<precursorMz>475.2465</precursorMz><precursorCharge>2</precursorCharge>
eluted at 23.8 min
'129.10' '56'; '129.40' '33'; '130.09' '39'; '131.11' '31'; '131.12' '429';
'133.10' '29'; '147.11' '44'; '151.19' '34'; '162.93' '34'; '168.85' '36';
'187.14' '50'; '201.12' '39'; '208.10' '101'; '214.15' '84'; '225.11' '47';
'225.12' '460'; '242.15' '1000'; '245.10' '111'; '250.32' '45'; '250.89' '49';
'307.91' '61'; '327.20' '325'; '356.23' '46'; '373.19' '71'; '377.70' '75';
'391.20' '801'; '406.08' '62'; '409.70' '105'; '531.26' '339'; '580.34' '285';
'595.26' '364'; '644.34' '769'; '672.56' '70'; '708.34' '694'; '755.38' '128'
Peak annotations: 147.11 -> y1 | 391.20 -> y3 | 595.26 -> y5 | 708.34 -> y6 | 242.15 -> b2 | 129.10 -> y1-H2O | 130.09 -> y1-NH3 | 327.20 -> y3-CH4SO | 373.19 -> y3-H2O | 531.26 -> y5-CH4SO | 644.34 -> y6-CH4SO | 225.12 -> b2-NH3 | 214.15 -> a2 | 245.10 -> internal M[+15.9949]P
Top hit: LQIGM[+15.9949]PM[+15.9949]K
Assignment confidence: almost certain
PTMs: oxidation on M5 and oxidation on M7
Molecular formula: C40H72N10O12S2
Error: +1.2 ppm
Matched intensity: 74%
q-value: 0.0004
From protein: Lipoprotein SmpA/OmlA domain-containing protein (THSYN_02920, A0A2K8U360)

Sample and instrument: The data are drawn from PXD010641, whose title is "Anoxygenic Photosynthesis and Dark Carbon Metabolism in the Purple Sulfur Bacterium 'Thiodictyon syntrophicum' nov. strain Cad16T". In terms of species, the sample is from Candidatus Thiodictyon syntrophicum str. Cad16. Sample conditions: strain: Cad16T; genome: GCA_002813775.1; material: cells from in situ dialysis bag culture; medium: autotrophic Pfennig's medium II; setting: Lake Cadagno chemocline, in situ. Peptides were produced with trypsin as the protease. Spectra were acquired by HCD fragmentation; the instrument was Q Exactive.